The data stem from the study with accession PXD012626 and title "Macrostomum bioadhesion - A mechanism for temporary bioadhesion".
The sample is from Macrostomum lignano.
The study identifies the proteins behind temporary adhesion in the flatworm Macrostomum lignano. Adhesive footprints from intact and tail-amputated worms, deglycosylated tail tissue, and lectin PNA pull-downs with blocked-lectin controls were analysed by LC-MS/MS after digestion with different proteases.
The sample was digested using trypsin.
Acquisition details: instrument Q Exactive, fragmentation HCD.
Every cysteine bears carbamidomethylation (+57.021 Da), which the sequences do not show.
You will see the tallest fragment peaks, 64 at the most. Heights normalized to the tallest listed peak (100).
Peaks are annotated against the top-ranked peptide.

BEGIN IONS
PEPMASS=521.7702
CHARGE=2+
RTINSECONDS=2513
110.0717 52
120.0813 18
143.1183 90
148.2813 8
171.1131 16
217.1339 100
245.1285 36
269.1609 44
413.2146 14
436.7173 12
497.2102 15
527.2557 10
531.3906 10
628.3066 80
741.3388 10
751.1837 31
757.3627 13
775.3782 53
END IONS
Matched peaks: y2 +HL = 269.16, y4 +SG = 413.21, y5 +N = 527.26, y6 +T = 628.31, y7 +F = 775.38, y8 2+ +P = 436.72, b2 +GL = 171.11, a2 = 143.12, internal-PF-CO = 217.13, internal-PF = 245.13, immonium H = 110.07, immonium F = 120.08
Leading candidate: GLPFTNSGHL (very high)
PTMs: none | Formula: C47H71N13O14 | Theoretical neutral mass: 1041.5243 Da | Precursor error: +1.4 ppm | Share of listed intensity explained: 86% | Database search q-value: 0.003 | Order not fixed by the main ion series: G1-L2, S7-G8, H9-L10